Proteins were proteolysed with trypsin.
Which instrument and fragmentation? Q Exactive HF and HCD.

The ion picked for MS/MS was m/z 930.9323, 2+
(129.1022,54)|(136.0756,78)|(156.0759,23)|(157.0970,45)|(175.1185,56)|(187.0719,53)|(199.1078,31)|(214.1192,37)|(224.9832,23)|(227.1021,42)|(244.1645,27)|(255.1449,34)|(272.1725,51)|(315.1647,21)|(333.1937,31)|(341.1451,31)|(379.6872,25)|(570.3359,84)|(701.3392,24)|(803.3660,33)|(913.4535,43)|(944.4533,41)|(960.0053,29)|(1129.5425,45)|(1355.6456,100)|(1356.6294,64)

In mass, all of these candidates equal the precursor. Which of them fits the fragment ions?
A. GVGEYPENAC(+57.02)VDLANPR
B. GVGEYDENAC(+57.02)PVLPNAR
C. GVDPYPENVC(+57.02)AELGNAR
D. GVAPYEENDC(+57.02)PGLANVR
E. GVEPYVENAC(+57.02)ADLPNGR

A fits best. For the b and y ions, the match counts are 8 for A, 5 for B, 2 for C, 2 for D and 2 for E.

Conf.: confident, 99%
Assignments:
  175.1185 y1
  272.1725 y2
  570.3359 y5
  944.4533 y8
  1129.5425 y10
  1355.6456 y12
  157.0970 b2
  214.1192 b3
  255.1449 y2-NH3
  129.1022 a2
  187.0719 int(GE)
  199.1078 int(PE-CO)
  227.1021 int(PE)
  341.1451 int(PEN)
  136.0756 imm(Y)